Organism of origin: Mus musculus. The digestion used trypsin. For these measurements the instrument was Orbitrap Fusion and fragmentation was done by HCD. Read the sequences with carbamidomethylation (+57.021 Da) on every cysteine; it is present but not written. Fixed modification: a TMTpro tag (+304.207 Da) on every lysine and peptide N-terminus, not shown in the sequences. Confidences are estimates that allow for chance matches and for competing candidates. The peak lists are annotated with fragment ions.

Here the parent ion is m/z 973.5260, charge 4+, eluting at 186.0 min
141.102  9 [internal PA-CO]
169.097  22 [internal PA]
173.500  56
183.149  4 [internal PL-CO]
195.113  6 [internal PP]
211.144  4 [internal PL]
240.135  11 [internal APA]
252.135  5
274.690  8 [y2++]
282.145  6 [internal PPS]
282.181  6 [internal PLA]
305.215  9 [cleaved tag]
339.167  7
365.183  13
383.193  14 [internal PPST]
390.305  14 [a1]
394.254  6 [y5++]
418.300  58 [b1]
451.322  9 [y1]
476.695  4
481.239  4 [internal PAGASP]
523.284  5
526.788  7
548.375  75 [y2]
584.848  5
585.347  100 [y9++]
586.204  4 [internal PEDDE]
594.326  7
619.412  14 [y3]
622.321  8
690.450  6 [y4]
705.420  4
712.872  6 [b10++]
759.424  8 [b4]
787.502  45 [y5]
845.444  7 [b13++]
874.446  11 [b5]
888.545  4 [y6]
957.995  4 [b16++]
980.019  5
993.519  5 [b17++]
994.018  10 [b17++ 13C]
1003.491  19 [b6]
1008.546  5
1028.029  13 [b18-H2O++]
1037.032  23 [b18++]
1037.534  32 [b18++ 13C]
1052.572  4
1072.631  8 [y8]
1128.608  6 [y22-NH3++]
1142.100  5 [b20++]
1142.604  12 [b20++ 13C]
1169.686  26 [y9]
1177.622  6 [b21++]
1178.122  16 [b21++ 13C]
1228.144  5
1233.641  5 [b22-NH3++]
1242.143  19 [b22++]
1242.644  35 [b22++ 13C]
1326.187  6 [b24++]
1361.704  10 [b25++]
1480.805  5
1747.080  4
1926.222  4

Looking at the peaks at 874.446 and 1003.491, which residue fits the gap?
Observed difference: 129.045. Matching residue: glutamate (E). Residue mass: 129.043.

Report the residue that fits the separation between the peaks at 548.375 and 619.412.
For a gap of 71.037, the match is alanine (A), with residue mass 71.037.

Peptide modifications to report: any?
No, none to report.

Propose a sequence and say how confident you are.
LPEDDEPPARPPAPAGASPLAEPAAPPSTPAAPK - 99%

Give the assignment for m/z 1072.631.
Peak at m/z 1072.631, assigned y8: the last 8 residues (PSTPAAPK), charge 1+.